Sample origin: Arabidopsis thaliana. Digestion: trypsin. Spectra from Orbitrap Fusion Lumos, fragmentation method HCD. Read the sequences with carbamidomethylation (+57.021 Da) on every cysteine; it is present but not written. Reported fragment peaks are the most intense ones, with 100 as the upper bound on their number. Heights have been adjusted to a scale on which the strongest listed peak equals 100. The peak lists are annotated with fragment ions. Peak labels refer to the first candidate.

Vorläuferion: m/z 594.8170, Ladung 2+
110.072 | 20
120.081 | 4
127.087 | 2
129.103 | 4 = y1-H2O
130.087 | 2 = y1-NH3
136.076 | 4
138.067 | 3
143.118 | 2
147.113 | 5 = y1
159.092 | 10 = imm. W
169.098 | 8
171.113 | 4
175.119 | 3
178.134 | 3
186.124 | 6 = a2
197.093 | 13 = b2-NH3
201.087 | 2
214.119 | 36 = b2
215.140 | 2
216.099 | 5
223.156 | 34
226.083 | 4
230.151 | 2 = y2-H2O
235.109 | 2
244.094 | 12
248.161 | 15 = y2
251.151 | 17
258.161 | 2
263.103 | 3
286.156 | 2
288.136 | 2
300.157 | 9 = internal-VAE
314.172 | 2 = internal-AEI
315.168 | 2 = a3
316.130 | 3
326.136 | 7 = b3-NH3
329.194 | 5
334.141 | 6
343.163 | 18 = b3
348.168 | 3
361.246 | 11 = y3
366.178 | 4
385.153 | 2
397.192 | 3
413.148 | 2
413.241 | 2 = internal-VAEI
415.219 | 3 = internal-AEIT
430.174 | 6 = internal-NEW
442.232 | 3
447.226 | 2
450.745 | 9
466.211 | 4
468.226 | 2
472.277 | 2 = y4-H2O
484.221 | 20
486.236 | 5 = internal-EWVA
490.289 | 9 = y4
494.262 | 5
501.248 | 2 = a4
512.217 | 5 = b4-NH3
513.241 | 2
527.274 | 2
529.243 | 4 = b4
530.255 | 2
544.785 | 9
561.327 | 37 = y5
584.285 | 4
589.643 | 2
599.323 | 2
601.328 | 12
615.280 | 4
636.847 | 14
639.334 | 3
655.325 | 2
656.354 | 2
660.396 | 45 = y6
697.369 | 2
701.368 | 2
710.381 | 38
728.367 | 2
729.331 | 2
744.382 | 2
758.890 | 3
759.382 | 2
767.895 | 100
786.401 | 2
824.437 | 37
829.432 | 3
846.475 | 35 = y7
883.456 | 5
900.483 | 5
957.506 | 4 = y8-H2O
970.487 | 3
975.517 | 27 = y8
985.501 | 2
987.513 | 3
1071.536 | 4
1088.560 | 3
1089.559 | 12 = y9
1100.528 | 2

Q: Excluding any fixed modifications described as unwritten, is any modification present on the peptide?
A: None.

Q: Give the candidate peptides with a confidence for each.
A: VNEWVAEITK [high, 99%]
Further peaks fit a co-eluting peptide: HIDFALTSPFGGGRPGR, 3+, precursor 595.65. Ions: y1 175.119, b2 251.151, y3 329.194, b3 366.178, b5 584.285, b6 697.369, y9 900.483, y10 987.513, y11 1088.560